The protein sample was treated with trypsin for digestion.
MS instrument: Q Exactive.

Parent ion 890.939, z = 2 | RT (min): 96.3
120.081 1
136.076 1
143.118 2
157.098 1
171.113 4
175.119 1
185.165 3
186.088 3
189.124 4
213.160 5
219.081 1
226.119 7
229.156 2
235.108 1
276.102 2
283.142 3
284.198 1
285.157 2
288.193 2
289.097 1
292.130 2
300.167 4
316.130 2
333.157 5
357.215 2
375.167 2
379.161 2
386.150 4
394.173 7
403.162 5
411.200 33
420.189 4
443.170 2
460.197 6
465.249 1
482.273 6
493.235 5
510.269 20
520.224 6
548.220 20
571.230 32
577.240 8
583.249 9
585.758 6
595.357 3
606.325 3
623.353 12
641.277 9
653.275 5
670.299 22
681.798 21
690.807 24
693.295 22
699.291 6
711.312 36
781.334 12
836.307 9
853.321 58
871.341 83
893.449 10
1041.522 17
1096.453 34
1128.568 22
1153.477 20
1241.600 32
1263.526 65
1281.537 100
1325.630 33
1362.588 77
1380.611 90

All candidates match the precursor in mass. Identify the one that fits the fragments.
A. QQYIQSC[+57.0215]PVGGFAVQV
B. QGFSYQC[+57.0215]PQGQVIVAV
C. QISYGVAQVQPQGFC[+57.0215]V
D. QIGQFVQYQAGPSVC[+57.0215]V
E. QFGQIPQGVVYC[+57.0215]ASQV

Option B. Matches (b and y ions) = 1 for A, 12 for B, 0 for C, 0 for D and 1 for E.

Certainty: firm, 99%
Annotated peaks: imm F (120.081), imm Y (136.076), y2-H2O (171.113), VI-CO internal (185.165), b2 (186.088), y2 (189.124), VI internal (213.160), PQ internal (226.119), FS internal (235.108), PQG internal (283.142), IVA internal (284.198), GQV internal (285.157), y3 (288.193), QC[+57.0215] internal (289.097), YQ internal (292.130), b3-NH3 (316.130), b3 (333.157), SYQ internal (379.161), QC[+57.0215]P internal (386.150), b4-NH3 (403.162), PQGQ internal (411.200), b4 (420.189), C[+57.0215]PQG internal (443.170), PQGQV internal (510.269), b5 (583.249), PQGQVI internal (623.353), b6-H2O (693.295), b6 (711.312), b7 (871.341), b9 (1096.453), b10 (1153.477), b11-H2O (1263.526), b11 (1281.537), b12-H2O (1362.588), b12 (1380.611)